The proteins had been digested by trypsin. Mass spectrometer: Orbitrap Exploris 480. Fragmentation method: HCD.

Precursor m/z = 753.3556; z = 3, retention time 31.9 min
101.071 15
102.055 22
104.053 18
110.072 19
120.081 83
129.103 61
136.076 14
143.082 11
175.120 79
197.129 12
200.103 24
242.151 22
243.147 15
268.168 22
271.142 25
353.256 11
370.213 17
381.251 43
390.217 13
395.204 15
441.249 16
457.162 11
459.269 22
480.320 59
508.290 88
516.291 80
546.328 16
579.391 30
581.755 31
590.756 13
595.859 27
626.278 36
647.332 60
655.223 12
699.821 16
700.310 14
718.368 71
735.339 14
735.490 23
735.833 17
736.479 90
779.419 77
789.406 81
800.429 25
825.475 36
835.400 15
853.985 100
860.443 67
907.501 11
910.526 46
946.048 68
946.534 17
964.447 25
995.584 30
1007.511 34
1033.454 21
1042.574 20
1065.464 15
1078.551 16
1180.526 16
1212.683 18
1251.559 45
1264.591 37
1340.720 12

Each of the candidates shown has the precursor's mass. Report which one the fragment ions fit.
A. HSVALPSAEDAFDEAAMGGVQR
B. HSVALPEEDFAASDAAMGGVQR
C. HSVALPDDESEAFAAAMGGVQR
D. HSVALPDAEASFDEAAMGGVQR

(C)

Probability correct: 99%
What each peak is: b5 at 508.290; Imm-F at 120.081; y8 at 789.406; y5 at 516.291; y1 at 175.120; y7 at 718.368; y9 at 860.443; y6 at 647.332; b12 at 1251.559; internal VALP at 381.251; b12++ at 626.278; y10 at 1007.511; b11-H2O++ at 581.755; b9 at 964.447; y4 at 459.269; Imm-E at 102.055; b10-H2O at 1033.454; Imm-H at 110.072; Imm-M at 104.053; b11 at 1180.526; b13++ at 699.821; y11 at 1078.551; b8 at 835.400; Imm-Q at 101.071; b4 at 395.204; b14++ at 735.339; b11++ at 590.756; internal PDDE at 457.162
Probably mixed in: AAGAVAIGPVLQGLNKPVNDLSR, charge 3, m/z 754.10; its peaks: b2 at 143.082; b3 at 200.103; b4 at 271.142; b5 at 370.213; b6 at 441.249; y7 at 800.429; y9 at 1042.574